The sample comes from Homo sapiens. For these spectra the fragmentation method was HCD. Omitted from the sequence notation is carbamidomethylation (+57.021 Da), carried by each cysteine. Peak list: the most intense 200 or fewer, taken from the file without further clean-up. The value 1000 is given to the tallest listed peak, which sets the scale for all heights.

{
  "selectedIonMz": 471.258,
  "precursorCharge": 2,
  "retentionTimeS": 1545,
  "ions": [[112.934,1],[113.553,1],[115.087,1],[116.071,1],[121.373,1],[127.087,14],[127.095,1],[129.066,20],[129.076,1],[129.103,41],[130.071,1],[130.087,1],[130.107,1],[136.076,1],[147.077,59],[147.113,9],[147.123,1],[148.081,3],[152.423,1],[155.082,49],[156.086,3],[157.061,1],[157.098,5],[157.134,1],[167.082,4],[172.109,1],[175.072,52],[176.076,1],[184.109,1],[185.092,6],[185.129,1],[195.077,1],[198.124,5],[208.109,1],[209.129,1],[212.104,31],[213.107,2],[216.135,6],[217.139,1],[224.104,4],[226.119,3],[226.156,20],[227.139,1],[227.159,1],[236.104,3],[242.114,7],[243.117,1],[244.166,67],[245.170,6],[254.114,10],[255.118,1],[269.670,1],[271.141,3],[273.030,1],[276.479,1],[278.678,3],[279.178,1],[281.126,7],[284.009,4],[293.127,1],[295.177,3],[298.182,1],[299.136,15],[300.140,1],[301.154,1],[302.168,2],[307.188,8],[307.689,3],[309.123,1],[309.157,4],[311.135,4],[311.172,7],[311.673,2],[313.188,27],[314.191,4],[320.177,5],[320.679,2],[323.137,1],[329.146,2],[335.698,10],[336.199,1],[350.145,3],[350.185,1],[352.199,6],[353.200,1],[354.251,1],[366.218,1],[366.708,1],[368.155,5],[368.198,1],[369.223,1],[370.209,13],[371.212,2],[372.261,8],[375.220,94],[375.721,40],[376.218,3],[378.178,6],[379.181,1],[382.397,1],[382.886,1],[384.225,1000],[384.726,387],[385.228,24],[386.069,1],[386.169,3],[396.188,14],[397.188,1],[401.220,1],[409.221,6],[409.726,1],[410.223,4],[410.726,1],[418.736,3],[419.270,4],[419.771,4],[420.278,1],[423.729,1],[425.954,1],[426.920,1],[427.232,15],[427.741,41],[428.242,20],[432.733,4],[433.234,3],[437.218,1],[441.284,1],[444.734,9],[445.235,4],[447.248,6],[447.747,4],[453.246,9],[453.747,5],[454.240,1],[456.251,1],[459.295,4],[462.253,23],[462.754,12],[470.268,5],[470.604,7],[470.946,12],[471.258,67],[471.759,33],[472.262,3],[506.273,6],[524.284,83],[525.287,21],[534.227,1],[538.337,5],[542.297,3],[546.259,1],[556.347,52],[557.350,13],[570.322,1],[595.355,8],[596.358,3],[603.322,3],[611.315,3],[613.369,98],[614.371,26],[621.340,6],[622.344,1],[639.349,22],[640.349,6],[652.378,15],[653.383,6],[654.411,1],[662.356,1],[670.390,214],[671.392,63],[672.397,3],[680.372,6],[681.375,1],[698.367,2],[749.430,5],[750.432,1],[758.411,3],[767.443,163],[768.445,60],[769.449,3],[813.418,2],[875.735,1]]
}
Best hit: SSPGGPSKPK
Confidence: confident
Modifications: none | Formula: C40H68N12O14 | Matched intensity: 92% | Source protein: Tether containing UBX domain for GLUT4 (ASPSCR1, Q9BZE9) | Protein positions: 274-283 | Protein's organism: Homo sapiens | Order not fixed by the main ion series: none
Fragment ions: 127.087 [int. PG-CO]; 129.103 [y1-H2O]; 130.087 [y1-NH3]; 130.107 [y1-H2O M+1]; 147.077 [a2]; 147.113 [y1]; 148.081 [a2 M+1]; 155.082 [int. PG]; 156.086 [int. PG M+1]; 157.061 [b2-H2O]; 157.098 [int. SP-CO]; 167.082 [int. SP-H2O]; 175.072 [b2]; 176.076 [b2 M+1]; 185.092 [int. SP]; 198.124 [int. SK-H2O]; 212.104 [int. PGG]; 213.107 [int. PGG M+1]; 216.135 [int. SK]; 217.139 [int. SK M+1]; 224.104 [int. SPG-H2O]; 226.156 [y2-H2O]; 227.139 [y2-NH3]; 227.159 [y2-H2O M+1]; 242.114 [int. SPG]; 243.117 [int. SPG M+1]; 244.166 [y2]; 245.170 [y2 M+1]; 254.114 [b3-H2O]; 255.118 [b3-H2O M+1]; 269.670 [y5-H2O(2+)]; 278.678 [y5(2+)]; 279.178 [y5(2+) M+1]; 295.177 [int. PSK-H2O]; 298.182 [y6-H2O(2+)]; 299.136 [int. SPGG]; 300.140 [int. SPGG M+1]; 301.154 [a4]; 307.188 [y6(2+)]; 307.689 [y6(2+) M+1]; 309.157 [int. PGGP]; 311.135 [b4-H2O]; 313.188 [int. PSK]; 314.191 [int. PSK M+1]; 329.146 [b4]; 335.698 [y7(2+)]; 336.199 [y7(2+) M+1]; 354.251 [y3-H2O]; 368.155 [b5-H2O]; 370.209 [int. GPSK]; 371.212 [int. GPSK M+1]; 372.261 [y3]; 375.220 [y8-H2O(2+)]; 375.721 [y8-H2O(2+) M+1]; 384.225 [y8(2+)]; 384.726 [y8(2+) M+1]; 385.228 [y8(2+) M+2]; 386.169 [b5]; 396.188 [int. PGGPS]; 397.188 [int. PGGPS M+1]; 418.736 [y9-H2O(2+)]; 427.741 [y9(2+)]; 428.242 [y9(2+) M+1]; 441.284 [y4-H2O]; 459.295 [y4]; 462.253 [p-H2O(2+)]; 462.754 [p-H2O(2+) M+1]; 471.258 [p(2+)]; 471.759 [p(2+) M+1]; 472.262 [p(2+) M+2]; 524.284 [int. PGGPSK]; 525.287 [int. PGGPSK M+1]; 538.337 [y5-H2O]; 556.347 [y5]; 557.350 [y5 M+1]; 595.355 [y6-H2O]; 596.358 [y6-H2O M+1]; 613.369 [y6]; 614.371 [y6 M+1]; 652.378 [y7-H2O]; 653.383 [y7-H2O M+1]; 670.390 [y7]; 671.392 [y7 M+1]; 672.397 [y7 M+2]; 749.430 [y8-H2O]; 750.432 [y8-H2O M+1]; 767.443 [y8]; 768.445 [y8 M+1]; 769.449 [y8 M+2]